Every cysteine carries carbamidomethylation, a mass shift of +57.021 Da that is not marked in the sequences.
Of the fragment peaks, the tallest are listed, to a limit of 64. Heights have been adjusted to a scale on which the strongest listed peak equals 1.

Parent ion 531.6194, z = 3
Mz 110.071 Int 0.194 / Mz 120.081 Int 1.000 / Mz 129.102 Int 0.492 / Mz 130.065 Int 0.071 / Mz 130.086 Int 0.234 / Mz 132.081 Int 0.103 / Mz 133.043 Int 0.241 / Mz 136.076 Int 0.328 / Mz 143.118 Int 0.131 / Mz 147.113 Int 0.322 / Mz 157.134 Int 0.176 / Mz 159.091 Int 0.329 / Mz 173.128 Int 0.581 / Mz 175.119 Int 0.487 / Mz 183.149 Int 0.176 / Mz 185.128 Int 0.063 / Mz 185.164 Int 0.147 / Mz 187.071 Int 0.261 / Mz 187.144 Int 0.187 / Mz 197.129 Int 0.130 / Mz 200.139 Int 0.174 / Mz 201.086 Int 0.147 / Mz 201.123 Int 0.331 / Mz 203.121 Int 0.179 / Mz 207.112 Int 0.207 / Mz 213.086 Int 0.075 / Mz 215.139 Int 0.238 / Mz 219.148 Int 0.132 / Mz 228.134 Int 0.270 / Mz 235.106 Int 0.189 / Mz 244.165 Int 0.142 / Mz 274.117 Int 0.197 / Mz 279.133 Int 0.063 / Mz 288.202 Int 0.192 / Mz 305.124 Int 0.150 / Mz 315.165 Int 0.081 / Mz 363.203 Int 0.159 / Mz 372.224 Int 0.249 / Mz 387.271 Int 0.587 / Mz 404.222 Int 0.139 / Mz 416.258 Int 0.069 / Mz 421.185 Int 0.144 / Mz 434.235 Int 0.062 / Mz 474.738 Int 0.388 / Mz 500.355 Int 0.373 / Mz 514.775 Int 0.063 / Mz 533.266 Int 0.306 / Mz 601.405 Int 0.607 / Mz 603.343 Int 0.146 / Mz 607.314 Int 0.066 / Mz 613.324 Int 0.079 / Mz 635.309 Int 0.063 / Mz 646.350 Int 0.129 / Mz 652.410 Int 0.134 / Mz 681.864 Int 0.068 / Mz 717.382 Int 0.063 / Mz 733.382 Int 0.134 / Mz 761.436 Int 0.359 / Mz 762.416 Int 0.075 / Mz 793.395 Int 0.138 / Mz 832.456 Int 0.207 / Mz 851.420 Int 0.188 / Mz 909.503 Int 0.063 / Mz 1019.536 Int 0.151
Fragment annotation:
175.119,y1
288.202,y2
387.271,y3
500.355,y4
601.405,y5
761.436,y6
235.106,b2
274.117,b3-H2O
207.112,a2
228.134,int. GVA
315.165,int. SGVA
120.081,Imm-F
133.043,Imm-C(cam)
Potential peptides: {"FSGVALGEACTIVIR": "high"}
Calculated monoisotopic mass: 1591.8392 Da | Mass error: -1.8 ppm | Share of listed intensity explained: 35% | Bond coverage: 7 of 14 | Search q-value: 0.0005 | Protein match: T-complex protein 1 subunit beta (PSYICH_LOCUS1455, A0A9P0G3Q7) | Location: 361-375 | Species: Psylliodes chrysocephalus | Residues whose order the peaks leave open: F1-S2, G3-A9

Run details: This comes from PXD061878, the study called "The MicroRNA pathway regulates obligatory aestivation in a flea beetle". Material from Psylliodes chrysocephalus was analysed. The sample: material: whole body, adult females (pool of 4). The digest was prepared with trypsin. The measurements used Q Exactive as the mass spectrometer and HCD for fragmentation.